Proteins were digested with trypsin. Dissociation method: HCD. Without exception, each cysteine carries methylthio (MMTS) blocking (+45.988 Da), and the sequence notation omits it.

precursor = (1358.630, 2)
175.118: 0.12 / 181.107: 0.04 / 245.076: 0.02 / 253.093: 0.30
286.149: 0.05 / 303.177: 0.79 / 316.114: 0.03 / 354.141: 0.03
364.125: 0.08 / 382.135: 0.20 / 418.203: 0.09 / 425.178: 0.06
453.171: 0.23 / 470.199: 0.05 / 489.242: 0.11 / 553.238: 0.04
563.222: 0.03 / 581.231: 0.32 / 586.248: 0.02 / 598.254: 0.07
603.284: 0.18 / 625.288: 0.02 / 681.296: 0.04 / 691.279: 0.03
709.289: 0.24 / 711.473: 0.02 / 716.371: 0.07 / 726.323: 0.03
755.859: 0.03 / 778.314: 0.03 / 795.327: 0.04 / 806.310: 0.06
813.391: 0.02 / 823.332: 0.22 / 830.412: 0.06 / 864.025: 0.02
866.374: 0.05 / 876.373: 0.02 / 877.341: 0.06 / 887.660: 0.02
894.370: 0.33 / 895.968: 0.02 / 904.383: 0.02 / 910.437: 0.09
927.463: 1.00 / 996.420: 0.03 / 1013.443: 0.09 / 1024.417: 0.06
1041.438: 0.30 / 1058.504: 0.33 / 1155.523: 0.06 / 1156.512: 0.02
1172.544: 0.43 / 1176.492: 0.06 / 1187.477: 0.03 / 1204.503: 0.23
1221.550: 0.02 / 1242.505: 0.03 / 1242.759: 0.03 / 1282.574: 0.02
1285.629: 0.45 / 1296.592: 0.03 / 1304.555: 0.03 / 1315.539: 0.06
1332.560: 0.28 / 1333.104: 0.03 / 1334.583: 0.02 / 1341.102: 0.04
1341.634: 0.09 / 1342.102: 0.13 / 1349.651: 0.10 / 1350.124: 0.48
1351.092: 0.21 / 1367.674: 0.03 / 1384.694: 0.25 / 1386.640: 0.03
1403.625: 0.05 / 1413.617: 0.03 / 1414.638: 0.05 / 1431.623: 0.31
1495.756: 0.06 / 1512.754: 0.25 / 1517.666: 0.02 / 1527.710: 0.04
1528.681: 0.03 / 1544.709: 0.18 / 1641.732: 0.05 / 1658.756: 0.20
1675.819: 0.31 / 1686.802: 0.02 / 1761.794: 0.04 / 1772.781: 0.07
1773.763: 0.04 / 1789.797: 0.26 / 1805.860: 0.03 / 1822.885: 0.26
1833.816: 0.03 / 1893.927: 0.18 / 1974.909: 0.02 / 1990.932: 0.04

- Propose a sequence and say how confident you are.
  HDEAQQNAFYQVLNMPNLNADQR
Confidence: 0.99

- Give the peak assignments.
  {"175.118": "y1", "303.177": "y2", "418.203": "y3", "489.242": "y4", "603.284": "y5", "716.371": "y6", "830.412": "y7", "927.463": "y8", "1058.504": "y9", "1172.544": "y10", "1285.629": "y11", "1384.694": "y12", "1512.754": "y13", "1675.819": "y14", "1822.885": "y15", "1893.927": "y16", "253.093": "b2", "382.135": "b3", "453.171": "b4", "581.231": "b5", "709.289": "b6", "823.332": "b7", "894.370": "b8", "1041.438": "b9", "1204.503": "b10", "1332.560": "b11", "1431.623": "b12", "1544.709": "b13", "1658.756": "b14", "1789.797": "b15", "286.149": "y2-NH3", "813.391": "y7-NH3", "910.437": "y8-NH3", "1155.523": "y10-NH3", "1367.674": "y12-NH3", "1805.860": "y15-NH3", "1990.932": "y17-NH3", "364.125": "b3-H2O", "563.222": "b5-H2O", "691.279": "b6-H2O", "806.310": "b7-NH3", "877.341": "b8-NH3", "1024.417": "b9-NH3", "1187.477": "b10-NH3", "1315.539": "b11-NH3", "1413.617": "b12-H2O", "1641.732": "b14-NH3", "1772.781": "b15-NH3", "354.141": "a3", "425.178": "a4", "553.238": "a5", "681.296": "a6", "866.374": "a8", "1013.443": "a9", "1403.625": "a12", "1761.794": "a15", "1350.124": "parent-NH3^2", "245.076": "internal DE", "316.114": "internal DEA"}

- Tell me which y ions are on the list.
  y1, y2, y3, y4, y5, y6, y7, y8, y9, y10, y11, y12, y13, y14, y15 and y16.

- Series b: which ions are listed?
  b2, b3, b4, b5, b6, b7, b8, b9, b10, b11, b12, b13, b14 and b15.

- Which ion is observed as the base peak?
  m/z 927.463 is labelled y8, which refers to the last 8 residues (PNLNADQR), charge 1+.